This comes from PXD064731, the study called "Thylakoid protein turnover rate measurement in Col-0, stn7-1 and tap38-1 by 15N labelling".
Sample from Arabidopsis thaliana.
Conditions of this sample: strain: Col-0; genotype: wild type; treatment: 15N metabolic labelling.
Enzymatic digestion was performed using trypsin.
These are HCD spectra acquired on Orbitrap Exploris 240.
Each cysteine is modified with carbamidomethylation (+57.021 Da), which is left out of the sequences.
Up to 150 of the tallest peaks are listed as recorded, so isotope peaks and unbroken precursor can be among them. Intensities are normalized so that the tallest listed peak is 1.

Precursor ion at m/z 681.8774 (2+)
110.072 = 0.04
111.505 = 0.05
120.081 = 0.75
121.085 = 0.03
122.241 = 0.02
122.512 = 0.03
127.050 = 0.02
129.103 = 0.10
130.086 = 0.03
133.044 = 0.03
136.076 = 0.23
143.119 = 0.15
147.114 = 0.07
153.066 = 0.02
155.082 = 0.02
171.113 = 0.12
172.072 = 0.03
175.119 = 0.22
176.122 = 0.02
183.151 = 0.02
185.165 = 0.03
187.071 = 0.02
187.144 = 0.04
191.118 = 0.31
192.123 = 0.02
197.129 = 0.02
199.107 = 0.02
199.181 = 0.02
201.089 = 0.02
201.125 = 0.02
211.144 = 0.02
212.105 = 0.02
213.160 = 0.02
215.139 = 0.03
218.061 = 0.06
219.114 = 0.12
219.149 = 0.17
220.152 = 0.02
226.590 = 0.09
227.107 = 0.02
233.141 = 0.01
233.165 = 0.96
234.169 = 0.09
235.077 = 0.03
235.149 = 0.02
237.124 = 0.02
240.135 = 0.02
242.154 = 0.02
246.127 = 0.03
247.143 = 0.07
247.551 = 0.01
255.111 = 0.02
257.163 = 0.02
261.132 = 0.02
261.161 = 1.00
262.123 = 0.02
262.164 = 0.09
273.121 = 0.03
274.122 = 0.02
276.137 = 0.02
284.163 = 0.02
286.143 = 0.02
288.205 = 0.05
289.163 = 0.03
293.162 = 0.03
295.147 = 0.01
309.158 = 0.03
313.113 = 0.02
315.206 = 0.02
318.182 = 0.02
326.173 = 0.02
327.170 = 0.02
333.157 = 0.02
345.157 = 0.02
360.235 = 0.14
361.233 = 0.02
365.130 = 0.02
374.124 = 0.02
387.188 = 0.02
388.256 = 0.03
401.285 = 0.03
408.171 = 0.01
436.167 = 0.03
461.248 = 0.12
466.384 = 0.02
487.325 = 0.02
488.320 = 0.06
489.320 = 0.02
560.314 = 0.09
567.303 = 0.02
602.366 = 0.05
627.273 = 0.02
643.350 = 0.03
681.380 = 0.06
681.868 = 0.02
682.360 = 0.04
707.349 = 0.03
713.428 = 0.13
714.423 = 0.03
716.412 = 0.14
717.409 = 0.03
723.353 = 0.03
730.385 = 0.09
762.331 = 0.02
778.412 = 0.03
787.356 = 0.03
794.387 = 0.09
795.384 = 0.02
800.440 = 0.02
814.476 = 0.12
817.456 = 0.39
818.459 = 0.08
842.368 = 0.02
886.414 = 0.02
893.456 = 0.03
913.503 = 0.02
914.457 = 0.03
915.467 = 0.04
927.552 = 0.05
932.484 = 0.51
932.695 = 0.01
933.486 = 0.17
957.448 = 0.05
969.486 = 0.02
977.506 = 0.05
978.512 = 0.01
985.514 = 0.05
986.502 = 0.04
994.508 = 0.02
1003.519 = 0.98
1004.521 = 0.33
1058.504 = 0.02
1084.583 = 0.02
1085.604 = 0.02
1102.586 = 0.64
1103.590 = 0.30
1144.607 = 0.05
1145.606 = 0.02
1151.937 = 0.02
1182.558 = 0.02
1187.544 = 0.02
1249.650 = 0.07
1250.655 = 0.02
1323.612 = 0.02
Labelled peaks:
120.081	immonium F
121.085	immonium F iso1
143.119	internal-VA-CO
171.113	internal-VA
175.119	y1
176.122	y1 iso1
187.071	internal-AD
201.125	internal-SL
219.149	internal-FV-CO
220.152	internal-FV-CO iso1
233.165	a2
234.169	a2 iso1
247.143	internal-FV
261.161	b2
262.164	b2 iso1
286.143	internal-VAD
288.205	y2
318.182	internal-FVA
360.235	b3
387.188	internal-VADT
401.285	y3
488.320	y4
489.320	y4 iso1
602.366	y5
716.412	y6
717.409	y6 iso1
800.440	y7-NH3
817.456	y7
818.459	y7 iso1
915.467	y8-NH3
932.484	y8
933.486	y8 iso1
985.514	y9-H2O
986.502	y9-NH3
1003.519	y9
1004.521	y9 iso1
1058.504	b10-NH3
1084.583	y10-H2O
1102.586	y10
1103.590	y10 iso1
1249.650	y11
1250.655	y11 iso1
Likeliest peptide: LFVADTNNSLIR
Certainty: very high
Molecular formula: C60H99N17O19; Mass error: +7.3 ppm; Matched intensity: 67%; Bond coverage: 11 of 11; Observed mass: 1361.740 Da; Stretches of unproven order: none